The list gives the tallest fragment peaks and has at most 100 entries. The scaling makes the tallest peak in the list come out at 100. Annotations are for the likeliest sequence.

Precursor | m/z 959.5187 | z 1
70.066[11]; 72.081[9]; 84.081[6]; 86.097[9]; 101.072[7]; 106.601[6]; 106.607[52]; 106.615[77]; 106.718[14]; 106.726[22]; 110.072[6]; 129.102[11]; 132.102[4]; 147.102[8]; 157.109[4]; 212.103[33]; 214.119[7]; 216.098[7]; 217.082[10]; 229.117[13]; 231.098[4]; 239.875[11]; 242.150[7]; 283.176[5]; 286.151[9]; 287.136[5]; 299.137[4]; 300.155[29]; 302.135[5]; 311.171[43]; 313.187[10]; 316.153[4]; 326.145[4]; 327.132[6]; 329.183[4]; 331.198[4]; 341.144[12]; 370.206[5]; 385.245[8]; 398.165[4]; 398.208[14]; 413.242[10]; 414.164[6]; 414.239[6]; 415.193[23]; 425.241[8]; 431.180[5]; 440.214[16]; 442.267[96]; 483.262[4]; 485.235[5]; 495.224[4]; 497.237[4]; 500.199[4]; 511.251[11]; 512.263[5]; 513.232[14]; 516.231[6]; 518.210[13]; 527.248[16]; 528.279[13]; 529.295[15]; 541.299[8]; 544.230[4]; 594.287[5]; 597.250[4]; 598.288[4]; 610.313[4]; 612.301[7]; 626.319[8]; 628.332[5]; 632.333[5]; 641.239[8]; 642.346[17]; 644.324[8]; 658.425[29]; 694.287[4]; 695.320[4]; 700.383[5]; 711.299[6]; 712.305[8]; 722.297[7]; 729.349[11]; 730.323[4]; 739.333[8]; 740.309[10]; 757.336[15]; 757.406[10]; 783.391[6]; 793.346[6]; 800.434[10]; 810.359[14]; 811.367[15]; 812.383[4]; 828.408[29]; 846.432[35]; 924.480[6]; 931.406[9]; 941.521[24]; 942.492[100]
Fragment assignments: {"y1": 132.102, "b2": 286.151, "b3": 415.193, "b4": 528.279, "b6": 729.349, "b7": 828.408, "y4-H2O": 414.239, "b4-NH3": 511.251, "b5-NH3": 598.288, "precursor-H2O": 941.521, "precursor-NH3": 942.492, "imm. V": 72.081, "imm. L/I": 86.097}
Best hit: REELSNVL (very strong, 98%)
Molecular formula: C40H70N12O15; Monoisotopic mass: 958.5084 Da; Bonds covered: 5 of 7; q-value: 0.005
Further peaks fit a co-eluting peptide: SEVDSPNVL, 1+, precursor 959.47. Ions: b2 217.082, b4 431.180, y4 442.267, b5 518.210, y5 529.295, y6 644.324

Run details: The sample was taken from Homo sapiens. Conditions of this sample: strain: HMy2.C1R transfected with HLA-B*40:02; material: B lymphoblastoid cells; extract: HLA class I-bound peptides (W6/32 immunoaffinity, acid elution). No protease digestion was performed before the peptides were measured. Spectra were recorded on Q Exactive using HCD fragmentation.